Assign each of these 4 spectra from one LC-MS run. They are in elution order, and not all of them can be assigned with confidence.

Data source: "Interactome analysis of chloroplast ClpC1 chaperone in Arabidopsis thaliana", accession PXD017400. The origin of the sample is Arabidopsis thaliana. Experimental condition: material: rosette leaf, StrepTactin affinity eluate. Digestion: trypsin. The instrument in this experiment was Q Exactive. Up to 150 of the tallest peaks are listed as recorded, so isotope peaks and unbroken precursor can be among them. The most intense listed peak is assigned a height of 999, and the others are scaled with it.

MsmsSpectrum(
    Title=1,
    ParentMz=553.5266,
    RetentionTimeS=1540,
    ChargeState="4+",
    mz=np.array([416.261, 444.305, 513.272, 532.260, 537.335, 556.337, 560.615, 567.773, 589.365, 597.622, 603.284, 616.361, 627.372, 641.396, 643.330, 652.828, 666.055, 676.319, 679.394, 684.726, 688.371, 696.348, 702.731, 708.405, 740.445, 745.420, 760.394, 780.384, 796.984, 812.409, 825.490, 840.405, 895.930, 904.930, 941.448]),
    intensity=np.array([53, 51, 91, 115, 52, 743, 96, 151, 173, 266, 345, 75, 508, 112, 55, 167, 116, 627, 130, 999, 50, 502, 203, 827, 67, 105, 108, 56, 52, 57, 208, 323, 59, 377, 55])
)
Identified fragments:
- y19^3+, 676.32
- y13^2+, 696.35
- y17^2+, 904.93
- y11^2+, 603.28
- y16^2+, 840.41
- y12^2+, 652.83
- y10^2+, 567.77
- y9^2+, 532.26
- y14^2+, 760.39
- y16^3+, 560.62
- y17-H2O^2+, 895.93
- y3, 444.31
Peptide call: AIFAEGCKSVAAGMNAMDLRR
Match probability: 0.90
Not ruled out: none in contention

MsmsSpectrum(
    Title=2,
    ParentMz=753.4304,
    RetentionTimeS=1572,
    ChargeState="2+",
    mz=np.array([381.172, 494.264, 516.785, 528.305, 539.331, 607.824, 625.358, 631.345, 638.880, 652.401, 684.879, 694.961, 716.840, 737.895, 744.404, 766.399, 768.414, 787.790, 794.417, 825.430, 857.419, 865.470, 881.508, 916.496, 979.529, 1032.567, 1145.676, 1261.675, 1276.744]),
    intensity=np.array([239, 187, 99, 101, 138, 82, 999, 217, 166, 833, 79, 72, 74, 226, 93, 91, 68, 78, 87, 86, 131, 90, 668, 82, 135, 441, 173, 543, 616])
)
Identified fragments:
- y6, 625.36
- PKLAEL internal, 652.40
- b8, 881.51
- y12, 1276.74
- b12, 1261.68
- b12^2+, 631.35
- PPGEI internal, 494.26
- y12^2+, 638.88
- y5, 528.31
- b7, 768.41
Peptide call: TQPKLAELPPGEII
Match probability: 0.85
Not ruled out: something else (0.15)

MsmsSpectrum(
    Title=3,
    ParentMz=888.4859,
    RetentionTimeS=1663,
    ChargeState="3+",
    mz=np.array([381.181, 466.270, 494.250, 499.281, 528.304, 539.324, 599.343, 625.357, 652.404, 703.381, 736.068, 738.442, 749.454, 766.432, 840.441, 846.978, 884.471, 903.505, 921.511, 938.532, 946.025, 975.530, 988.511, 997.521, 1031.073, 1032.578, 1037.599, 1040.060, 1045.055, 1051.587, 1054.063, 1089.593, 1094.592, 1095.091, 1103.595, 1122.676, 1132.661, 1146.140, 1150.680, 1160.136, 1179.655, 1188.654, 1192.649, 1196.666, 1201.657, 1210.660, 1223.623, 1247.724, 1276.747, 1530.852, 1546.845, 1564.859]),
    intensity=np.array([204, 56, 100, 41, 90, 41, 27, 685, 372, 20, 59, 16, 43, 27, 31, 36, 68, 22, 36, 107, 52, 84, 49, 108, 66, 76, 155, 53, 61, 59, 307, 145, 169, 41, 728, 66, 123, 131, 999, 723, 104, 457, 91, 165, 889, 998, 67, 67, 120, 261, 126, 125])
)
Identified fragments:
- b22^2+, 1210.66
- b22-H2O^2+, 1201.66
- b20^2+, 1103.60
- b21^2+, 1160.14
- y6-H2O, 652.40
- b19^2+, 1054.06
- b10, 1094.59
- y19^2+, 1089.59
- y20^2+, 1146.14
- b18^2+, 997.52
- b9-H2O, 975.53
- b16^2+, 884.47
- b11, 1223.62
- b19-H2O^2+, 1045.06
- b18-H2O^2+, 988.51
- y5-H2O, 539.32
- b6, 599.34
Peptide call: ESVGIIEKHTEALFGRPEIVITPQ
Match probability: 0.90
Not ruled out: none in contention

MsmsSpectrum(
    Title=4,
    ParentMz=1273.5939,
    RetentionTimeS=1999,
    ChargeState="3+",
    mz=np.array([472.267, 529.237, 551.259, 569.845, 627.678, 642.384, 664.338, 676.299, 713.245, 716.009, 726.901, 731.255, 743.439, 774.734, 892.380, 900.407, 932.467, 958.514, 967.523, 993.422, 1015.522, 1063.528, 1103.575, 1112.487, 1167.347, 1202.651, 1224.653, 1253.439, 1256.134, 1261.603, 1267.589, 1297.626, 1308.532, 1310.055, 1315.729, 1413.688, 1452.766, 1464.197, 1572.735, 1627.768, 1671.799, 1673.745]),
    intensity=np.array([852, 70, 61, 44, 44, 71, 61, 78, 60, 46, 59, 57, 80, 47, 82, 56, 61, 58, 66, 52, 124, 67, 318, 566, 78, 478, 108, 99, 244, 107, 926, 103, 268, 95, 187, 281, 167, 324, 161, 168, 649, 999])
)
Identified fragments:
- prec-H2O^3+, 1267.59
- y4, 472.27
- y11, 1202.65
- y27^2+, 1464.20
- y10, 1103.58
- y26^2+, 1413.69
- b12, 1308.53
- y23^2+, 1256.13
- y12, 1315.73
- y30-H2O^2+, 1627.77
- y13, 1452.77
- b8, 892.38
- y7, 743.44
- b6, 676.30
- y6, 642.38
- b5-H2O, 529.24
- y13^2+, 726.90
- b9, 993.42
Peptide call: EMSKAESETGEEGPMVTESDIQ(deam)HIVSSWTGIPVEK
Match probability: 0.70
Not ruled out: something else (0.30)